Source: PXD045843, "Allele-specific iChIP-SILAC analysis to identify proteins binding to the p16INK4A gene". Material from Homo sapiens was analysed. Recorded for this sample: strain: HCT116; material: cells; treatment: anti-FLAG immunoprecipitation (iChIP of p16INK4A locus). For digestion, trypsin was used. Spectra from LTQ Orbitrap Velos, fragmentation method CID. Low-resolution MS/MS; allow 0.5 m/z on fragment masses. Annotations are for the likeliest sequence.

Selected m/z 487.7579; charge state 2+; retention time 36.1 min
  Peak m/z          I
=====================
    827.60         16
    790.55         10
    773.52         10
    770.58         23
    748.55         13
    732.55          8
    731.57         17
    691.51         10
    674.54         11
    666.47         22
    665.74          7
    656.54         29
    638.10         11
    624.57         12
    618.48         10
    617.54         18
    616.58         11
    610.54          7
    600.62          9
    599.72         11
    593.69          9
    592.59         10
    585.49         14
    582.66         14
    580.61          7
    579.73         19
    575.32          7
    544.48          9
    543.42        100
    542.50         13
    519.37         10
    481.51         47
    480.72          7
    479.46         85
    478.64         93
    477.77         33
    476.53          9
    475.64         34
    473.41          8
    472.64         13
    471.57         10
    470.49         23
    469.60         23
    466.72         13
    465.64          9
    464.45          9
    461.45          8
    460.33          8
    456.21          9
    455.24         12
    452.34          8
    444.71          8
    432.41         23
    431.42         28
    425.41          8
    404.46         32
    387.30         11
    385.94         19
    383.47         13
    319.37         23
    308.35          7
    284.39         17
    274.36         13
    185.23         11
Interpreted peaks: y1 +R[Label:13C(6)15N(4)] 185.23 | y2 +V 284.39 | y3 +V 383.47 | y4 +C[Carbamidomethyl] 543.42 | y5 +I 656.54 | y6 +N 770.58 | y6²⁺ 385.94 | y7 +G 827.60 | b3 +FGN 319.37 | b6 +IC[Carbamidomethyl]V 691.51 | b7 +V 790.55 | b5-NH3 575.32 | b7-NH3 773.52 | precursor-H2O²⁺ 478.64 | y4 13C 544.48
Best match: FGNIC[Carbamidomethyl]VVR[Label:13C(6)15N(4)]
Confidence in the match: near certain, 99%
Modified residues: carbamidomethylation on C5 and a heavy SILAC label on R8 | Elemental formula: C36[13C]6H69N9[15N]4O11S | Mass error: -3.1 ppm | Share of listed intensity explained: 34% | Bonds covered: 7 of 7 | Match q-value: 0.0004 | From protein: Splicing factor 3B subunit 3 (SF3B3, Q15393) | Taxon: Homo sapiens | Order taken from the database: none